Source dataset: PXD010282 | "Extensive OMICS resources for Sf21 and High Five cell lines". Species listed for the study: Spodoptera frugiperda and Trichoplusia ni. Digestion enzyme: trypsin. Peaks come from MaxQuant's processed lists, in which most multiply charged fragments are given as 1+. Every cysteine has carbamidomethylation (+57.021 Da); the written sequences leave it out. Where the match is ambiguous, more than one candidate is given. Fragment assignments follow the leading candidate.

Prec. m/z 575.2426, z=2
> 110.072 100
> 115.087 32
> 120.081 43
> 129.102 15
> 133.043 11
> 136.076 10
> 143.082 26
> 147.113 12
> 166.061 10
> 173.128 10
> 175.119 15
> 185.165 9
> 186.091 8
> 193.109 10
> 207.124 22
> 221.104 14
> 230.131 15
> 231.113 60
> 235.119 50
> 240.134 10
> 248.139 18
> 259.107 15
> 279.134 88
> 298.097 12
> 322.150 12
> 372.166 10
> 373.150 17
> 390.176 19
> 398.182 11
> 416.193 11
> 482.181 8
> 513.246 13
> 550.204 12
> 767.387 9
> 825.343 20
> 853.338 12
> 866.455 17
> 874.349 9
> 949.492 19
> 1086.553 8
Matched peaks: 279.13 -> y2 +PY, 416.19 -> y3 +H, 513.25 -> y4 +P, 874.35 -> y7 +NCS, 390.18 -> b3 +QFN, 550.20 -> b4 +C, 398.18 -> y3-H2O, 259.11 -> b2-NH3, 372.17 -> b3-H2O, 373.15 -> b3-NH3, 853.34 -> b7-H2O, 248.14 -> a2, 207.12 -> internal PH-CO, 235.12 -> internal PH, 322.15 -> internal SPH, 482.18 -> internal CSPH, 110.07 -> immonium H, 120.08 -> immonium F, 133.04 -> immonium C(cam), 136.08 -> immonium Y
Best match: QFNCSPHPY, 99%
Formula: C51H68N14O15S
Matched intensity: 60%
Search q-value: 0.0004
Termini: one end was not made by the enzyme
Order taken from the database: Q1-F2, P8-Y9